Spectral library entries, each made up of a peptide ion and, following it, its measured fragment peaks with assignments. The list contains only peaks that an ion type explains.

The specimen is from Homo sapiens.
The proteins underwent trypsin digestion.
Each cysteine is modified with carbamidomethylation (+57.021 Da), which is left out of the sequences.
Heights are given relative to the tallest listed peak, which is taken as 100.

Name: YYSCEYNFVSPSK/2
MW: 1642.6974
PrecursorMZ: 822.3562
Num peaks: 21
147.112 12 y1
157.097 2 int(SP-CO)
185.091 4 int(SP)
216.135 3 y2-H2O
234.144 9 y2
248.070 4 int(SC)
299.138 97 a2
327.133 15 b2
331.197 43 y3
377.112 9 int(SCE)
396.155 3 b3-H2O
400.219 2 y4-H2O
418.228 55 y4
517.301 5 y5
664.361 5 y6
778.410 22 y7
941.483 20 y8
1070.507 29 y9
1230.539 23 y10
1299.581 2 y11-H2O
1317.573 100 y11
Match confidence: near certain, 99%

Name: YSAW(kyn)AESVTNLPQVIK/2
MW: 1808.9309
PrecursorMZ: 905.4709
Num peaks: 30
147.112 7 y1
159.076 5 int(SA)
200.139 4 int(NL-CO)
201.123 4 int(VT)
216.097 4 int(TN)
223.107 8 a2
226.118 10 int(PQ)
228.134 16 int(NL)
233.091 13 b2-H2O
251.102 11 b2
260.195 7 y2
262.118 16 int(AW(kyn))
304.129 18 b3-H2O
322.138 3 b3
325.186 18 int(NLP)
349.150 6 int(SAW(kyn))
359.265 7 y3
420.186 4 int(SAW(kyn)A)
438.270 14 int(LPQV)
512.212 12 b4
565.241 5 b5-H2O
584.376 100 y5
697.460 12 y6
811.505 13 y7
912.551 58 y8
1011.621 19 y9
1098.650 54 y10
1226.561 3 b11
1227.697 56 y11
1298.729 41 y12
Match confidence: very likely, 90%

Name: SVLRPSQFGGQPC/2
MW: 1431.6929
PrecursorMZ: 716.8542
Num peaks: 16
159.112 2 a2
179.048 21 y1
187.107 2 b2
276.100 100 y2
387.134 1 y3-NH3
456.295 12 b4
640.379 1 b6
768.437 8 b7
887.507 6 a8
915.507 7 b8
972.522 7 b9
1001.544 1 a10
1029.544 12 b10
1129.609 75 a11
1140.573 1 b11-NH3
1157.604 100 b11
Match confidence: near certain, 99%